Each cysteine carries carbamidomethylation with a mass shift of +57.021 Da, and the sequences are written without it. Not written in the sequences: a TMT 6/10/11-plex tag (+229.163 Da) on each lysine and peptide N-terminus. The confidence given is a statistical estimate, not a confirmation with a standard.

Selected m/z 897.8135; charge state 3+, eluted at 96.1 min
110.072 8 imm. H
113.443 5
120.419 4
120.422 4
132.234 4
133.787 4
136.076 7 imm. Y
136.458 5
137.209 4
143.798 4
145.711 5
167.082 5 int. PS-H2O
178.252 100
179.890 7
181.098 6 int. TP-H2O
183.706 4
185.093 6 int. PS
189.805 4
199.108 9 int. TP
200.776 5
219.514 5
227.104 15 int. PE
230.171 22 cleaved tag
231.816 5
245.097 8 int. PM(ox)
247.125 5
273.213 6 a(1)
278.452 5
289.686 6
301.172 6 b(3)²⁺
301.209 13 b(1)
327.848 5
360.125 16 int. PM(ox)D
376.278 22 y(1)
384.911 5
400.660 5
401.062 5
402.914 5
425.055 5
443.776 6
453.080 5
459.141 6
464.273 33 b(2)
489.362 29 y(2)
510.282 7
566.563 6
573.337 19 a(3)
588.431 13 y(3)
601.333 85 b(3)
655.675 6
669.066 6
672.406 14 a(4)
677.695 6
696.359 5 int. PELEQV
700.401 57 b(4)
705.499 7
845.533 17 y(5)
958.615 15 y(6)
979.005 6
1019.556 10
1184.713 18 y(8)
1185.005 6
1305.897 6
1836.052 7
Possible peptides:
1. AYHVPSYPM(ox)DTPELEQVLK - 0.75
2. AYHVP(ox)SYPMDTPELEQVLK - 0.10
3. AYHVPSYP(ox)MDTPELEQVLK - 0.10
Localization is not certain.
Taxon: Desulfitobacterium hafniense
Neutral mass: 2690.419 Da

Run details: The biological material was derived from Desulfitobacterium hafniense DCB-2. Conditions of this sample: strain: DCB-2; material: cells; extract: OFF-Gel peptide fraction; fraction: 03. Peptides were produced with trypsin as the protease. Acquisition details: instrument Orbitrap Fusion Lumos, fragmentation HCD.